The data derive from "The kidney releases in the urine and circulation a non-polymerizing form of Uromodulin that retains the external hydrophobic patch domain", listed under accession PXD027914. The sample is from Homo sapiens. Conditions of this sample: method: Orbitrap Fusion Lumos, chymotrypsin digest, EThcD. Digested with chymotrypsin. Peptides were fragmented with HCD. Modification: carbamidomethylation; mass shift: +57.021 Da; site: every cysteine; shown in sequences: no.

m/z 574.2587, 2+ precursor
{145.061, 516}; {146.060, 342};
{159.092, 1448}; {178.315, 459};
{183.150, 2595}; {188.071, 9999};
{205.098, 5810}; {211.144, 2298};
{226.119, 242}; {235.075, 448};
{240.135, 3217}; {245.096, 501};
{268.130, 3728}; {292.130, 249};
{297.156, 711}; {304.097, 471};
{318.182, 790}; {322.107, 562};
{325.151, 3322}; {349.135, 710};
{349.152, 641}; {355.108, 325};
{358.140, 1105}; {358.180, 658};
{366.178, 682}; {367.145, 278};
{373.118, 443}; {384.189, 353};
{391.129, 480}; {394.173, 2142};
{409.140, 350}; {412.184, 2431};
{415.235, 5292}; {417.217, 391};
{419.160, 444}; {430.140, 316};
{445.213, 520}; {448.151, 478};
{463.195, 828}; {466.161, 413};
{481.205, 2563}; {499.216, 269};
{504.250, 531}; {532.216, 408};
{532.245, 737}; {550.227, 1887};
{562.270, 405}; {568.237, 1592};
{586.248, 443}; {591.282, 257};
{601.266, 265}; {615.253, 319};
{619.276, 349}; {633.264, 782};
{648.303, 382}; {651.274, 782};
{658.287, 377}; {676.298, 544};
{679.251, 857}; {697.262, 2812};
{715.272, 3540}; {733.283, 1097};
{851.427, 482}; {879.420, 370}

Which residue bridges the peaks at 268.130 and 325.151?
The gap is 57.021, which matches glycine (G), residue mass 57.021.

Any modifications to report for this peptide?
Yes, cyclisation to pyroglutamate on the N-terminus and oxidation on M8.

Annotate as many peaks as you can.
205.098,y1 +W
318.182,y2 +L
415.235,y3 +P
562.270,y4 +M[+15.9949]
268.130,b3 +[-17.0265]-QGV
325.151,b4 +G
412.184,b5 +S
499.216,b6 +S
586.248,b7 +S
733.283,b8 +M[+15.9949]
394.173,b5-H2O
481.205,b6-H2O
568.237,b7-H2O
715.272,b8-H2O
879.420,b10-CH4SO
240.135,a3
297.156,a4
384.189,a5
145.061,internal GS
183.150,internal PL-CO
211.144,internal PL
235.075,internal SM[+15.9949]
245.096,internal M[+15.9949]P
304.097,internal SSM[+15.9949]-H2O
322.107,internal SSM[+15.9949]
358.180,internal M[+15.9949]PL
409.140,internal SSSM[+15.9949]
419.160,internal SSM[+15.9949]P
445.213,internal SM[+15.9949]PL
159.092,W immonium

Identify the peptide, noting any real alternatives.
#1 [-17.0265]-QGVGSSSM[+15.9949]PLW, 99%

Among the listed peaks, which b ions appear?
b3, b4, b5, b6, b7 and b8.

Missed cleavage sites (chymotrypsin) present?
After L10; 1 in total.